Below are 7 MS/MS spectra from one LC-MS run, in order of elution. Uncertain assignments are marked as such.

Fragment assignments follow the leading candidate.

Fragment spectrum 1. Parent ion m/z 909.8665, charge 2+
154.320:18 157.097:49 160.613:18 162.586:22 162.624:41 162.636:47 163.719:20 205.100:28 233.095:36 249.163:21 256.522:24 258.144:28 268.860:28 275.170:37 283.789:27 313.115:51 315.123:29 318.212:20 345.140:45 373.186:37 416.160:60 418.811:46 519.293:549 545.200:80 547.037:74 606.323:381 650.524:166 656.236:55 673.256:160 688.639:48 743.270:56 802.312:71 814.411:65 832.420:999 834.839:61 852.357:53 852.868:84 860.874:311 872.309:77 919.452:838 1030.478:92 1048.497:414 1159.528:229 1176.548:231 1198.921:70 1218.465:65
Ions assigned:
* 832.42 = y7
* 919.45 = y8
* 519.29 = y4
* 1048.50 = y9
* 606.32 = y5
* 860.87 = precursor-98^2+
* 1176.55 = y10
* 1159.53 = y10-17
* 673.26 = b6-98
* 1030.48 = y9-18
* 545.20 = b5-98
* 802.31 = b7-98
* 814.41 = y7-18
* 416.16 = b4-98
* 345.14 = internal QES
* 275.17 = y2
* 373.19 = internal PFQ
* 233.10 = b2
* 205.10 = a2
* 258.14 = y2-17
Shortlist:
1. TMS[+79.9663]NEQESPESPFQK (prob. 0.95)
Precursor error: +0.3 ppm; Measured neutral mass: 1817.718 Da

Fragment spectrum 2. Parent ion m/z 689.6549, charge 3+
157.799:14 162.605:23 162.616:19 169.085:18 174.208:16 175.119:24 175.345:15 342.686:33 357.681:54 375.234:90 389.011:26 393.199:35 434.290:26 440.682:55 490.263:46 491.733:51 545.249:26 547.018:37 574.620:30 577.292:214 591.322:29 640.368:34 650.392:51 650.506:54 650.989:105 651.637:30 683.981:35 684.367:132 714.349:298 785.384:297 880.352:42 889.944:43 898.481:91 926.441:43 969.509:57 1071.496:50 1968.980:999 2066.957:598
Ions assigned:
* 2066.96 = precursor
* 714.35 = y6
* 785.38 = y7
* 577.29 = y5
* 898.48 = y8
* 375.23 = y3
* 969.51 = y9
* 440.68 = b8-18^2+
* 357.68 = y6^2+
* 1071.50 = b11-98
* 490.26 = y4
* 880.35 = b8-18
* 683.98 = precursor-17^3+
* 393.20 = y7^2+
* 175.12 = y1
Shortlist:
1. RVSSDS[+79.9663]SVAEALAHSDSLR (prob. 0.30)
2. RVSS[+79.9663]DSSVAEALAHSDSLR (prob. 0.30)
3. RVS[+79.9663]SDSSVAEALAHSDSLR (prob. 0.20)
4. RVSSDSS[+79.9663]VAEALAHSDSLR (prob. 0.10)
Localization is not certain.
Measured neutral mass: 2065.943 Da

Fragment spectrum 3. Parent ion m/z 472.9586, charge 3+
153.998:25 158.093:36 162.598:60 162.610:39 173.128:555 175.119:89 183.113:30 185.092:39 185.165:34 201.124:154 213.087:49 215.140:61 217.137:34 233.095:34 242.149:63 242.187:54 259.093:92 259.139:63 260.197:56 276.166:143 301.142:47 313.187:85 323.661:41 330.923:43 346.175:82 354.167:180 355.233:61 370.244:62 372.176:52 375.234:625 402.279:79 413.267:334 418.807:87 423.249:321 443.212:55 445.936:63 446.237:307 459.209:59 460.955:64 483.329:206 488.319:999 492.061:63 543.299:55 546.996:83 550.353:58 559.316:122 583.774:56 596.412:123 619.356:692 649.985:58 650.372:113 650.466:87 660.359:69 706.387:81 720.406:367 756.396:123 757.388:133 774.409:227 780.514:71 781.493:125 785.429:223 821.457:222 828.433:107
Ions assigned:
* 488.32 = y4
* 619.36 = y5
* 375.23 = y3
* 720.41 = y6
* 821.46 = y7
* 483.33 = b5
* 276.17 = y2
* 596.41 = b6
* 175.12 = y1
* 242.15 = internal GAI
* 259.14 = y2-17
* 370.24 = b4
* 355.23 = internal GAIL
* 215.14 = internal LT
* 242.19 = b2
* 158.09 = y1-17
* 233.10 = internal TM
Shortlist:
1. LKGAILTTMLVTR (prob. 0.99)
Precursor error: +0.4 ppm; Measured neutral mass: 1415.854 Da
Probable second peptide in the scan: SIEELANTLNNAK (3+, m/z 472.92): b2 201.12, y4 446.24, b4 459.21, y5 559.32, y7 774.41

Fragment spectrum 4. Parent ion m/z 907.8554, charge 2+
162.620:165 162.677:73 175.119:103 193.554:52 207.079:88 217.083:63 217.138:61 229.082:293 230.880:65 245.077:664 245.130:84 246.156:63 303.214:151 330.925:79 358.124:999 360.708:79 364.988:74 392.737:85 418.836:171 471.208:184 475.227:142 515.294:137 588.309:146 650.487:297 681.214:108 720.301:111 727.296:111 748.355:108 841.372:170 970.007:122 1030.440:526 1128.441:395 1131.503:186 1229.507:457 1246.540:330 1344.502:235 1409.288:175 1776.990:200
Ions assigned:
* 358.12 = b3
* 245.08 = internal DE
* 1128.44 = y10
* 1246.54 = y12-98
* 229.08 = b2
* 1344.50 = y12
* 1131.50 = y11-98
* 471.21 = b4
* 588.31 = y5
* 475.23 = y4
* 175.12 = y1
* 217.08 = internal DT
* 246.16 = y2
Shortlist:
1. [+42.0106]-ADEIDTGNSS[+79.9663]DLDNAR (prob. 0.55)
2. [+42.0106]-ADEIDTGNS[+79.9663]SDLDNAR (prob. 0.45)
Localization is not certain.
Measured neutral mass: 1813.696 Da

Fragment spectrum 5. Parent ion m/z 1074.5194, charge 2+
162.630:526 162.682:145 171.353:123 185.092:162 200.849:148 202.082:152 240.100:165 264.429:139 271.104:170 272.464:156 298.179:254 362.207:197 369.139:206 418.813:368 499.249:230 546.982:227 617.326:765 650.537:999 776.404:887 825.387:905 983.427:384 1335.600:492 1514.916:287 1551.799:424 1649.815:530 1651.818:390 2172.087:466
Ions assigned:
* 825.39 = y15^2+
* 776.40 = y15-98^2+
* 617.33 = y6
* 1649.82 = y15
* 1335.60 = y12-17
* 1551.80 = y15-98
* 983.43 = y9
* 298.18 = internal SPL
* 499.25 = b5
* 369.14 = b4-17
* 362.21 = y3
* 271.10 = b3-18
* 185.09 = internal SP
* 202.08 = b2
Shortlist:
1. SNSPLPSIQLQAQS[+79.9663]PSASQK (prob. 0.90)
Precursor error: -0.8 ppm; Measured neutral mass: 2147.024 Da

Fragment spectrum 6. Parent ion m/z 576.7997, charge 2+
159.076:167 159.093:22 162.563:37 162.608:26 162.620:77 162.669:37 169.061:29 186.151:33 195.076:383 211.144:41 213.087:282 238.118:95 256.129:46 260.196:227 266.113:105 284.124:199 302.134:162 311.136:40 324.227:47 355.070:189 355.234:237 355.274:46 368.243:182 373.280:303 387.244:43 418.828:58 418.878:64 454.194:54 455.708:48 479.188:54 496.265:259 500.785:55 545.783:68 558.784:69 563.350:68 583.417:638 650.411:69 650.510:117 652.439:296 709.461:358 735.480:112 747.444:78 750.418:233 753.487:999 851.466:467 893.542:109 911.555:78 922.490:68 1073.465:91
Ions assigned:
* 753.49 = y7-98
* 583.42 = y5
* 851.47 = y7
* 373.28 = y3
* 652.44 = y6-98
* 213.09 = b2-18
* 496.27 = y9-18^2+
* 750.42 = y6
* 260.20 = y2
* 284.12 = b3-18
* 159.08 = internal SA
* 302.13 = b3
* 911.56 = y9-98
* 479.19 = internal TS[+79.9663]PI
* 324.23 = internal PIL
* 211.14 = internal PI
Shortlist:
1. [+42.0106]-TSATS[+79.9663]PILLK (prob. 0.99)
Precursor error: +0.8 ppm; Measured neutral mass: 1151.585 Da

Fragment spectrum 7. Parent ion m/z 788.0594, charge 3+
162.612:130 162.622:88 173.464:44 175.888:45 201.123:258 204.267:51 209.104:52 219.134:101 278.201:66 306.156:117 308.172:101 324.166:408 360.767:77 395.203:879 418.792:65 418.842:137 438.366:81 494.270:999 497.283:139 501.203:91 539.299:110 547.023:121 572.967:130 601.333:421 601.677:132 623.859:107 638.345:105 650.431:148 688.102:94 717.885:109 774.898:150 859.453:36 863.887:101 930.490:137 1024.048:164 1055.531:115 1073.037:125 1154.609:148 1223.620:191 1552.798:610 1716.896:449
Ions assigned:
* 494.27 = b5
* 395.20 = b4
* 1716.90 = b17-18
* 324.17 = b3
* 201.12 = y2-18
* 497.28 = b9^2+
* 306.16 = b3-18
* 717.89 = b14^2+
* 623.86 = b12^2+
* 219.13 = y2
* 308.17 = internal VHA
* 209.10 = internal HA
Shortlist:
1. SVHAVPFVRPGVGMNVSLT[+79.9663]DLS (prob. 0.50)
2. SVHAVPFVRPGVGMNVS[+79.9663]LTDLS (prob. 0.35)
Localization is not certain.
Measured neutral mass: 2361.156 Da

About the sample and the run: The sample comes from Carassius carassius. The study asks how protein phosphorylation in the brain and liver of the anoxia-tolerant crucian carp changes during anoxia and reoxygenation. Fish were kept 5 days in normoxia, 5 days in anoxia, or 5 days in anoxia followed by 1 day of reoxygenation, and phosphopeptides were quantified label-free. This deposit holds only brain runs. The sample: material: brain; extract: phosphopeptides (TiO2 enrichment). Protein cleavage by trypsin. The data come from Q Exactive.